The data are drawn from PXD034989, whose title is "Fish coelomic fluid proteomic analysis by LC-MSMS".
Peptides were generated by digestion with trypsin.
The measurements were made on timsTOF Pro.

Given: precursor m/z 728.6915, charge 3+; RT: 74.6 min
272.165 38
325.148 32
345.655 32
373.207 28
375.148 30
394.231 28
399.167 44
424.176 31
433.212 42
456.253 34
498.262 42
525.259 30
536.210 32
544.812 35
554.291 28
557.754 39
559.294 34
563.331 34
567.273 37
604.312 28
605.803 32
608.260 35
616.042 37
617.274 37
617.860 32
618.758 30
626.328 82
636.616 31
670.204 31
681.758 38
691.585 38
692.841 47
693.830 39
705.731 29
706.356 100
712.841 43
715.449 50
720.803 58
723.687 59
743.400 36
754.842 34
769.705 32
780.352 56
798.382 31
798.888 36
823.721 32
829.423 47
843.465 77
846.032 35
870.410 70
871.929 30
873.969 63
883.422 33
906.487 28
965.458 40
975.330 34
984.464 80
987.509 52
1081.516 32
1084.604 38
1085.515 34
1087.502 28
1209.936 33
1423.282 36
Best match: QLEAFYSIFTTEQQDHVK
Certainty: fairly high, 90%
PTMs: none | Chemical formula: C99H146N24O32 | Theoretical neutral mass: 2183.0535 Da | Mass error: -0.4 ppm
Labelled peaks: y7-H2O(2+) (433.21); y4 (498.26); y5 (626.33); y13(2+) (798.38); y13(2+) iso1 (798.89); y14(2+) (871.93); y7 (883.42); y8 (984.46); b9-H2O (1081.52); y9 (1085.52)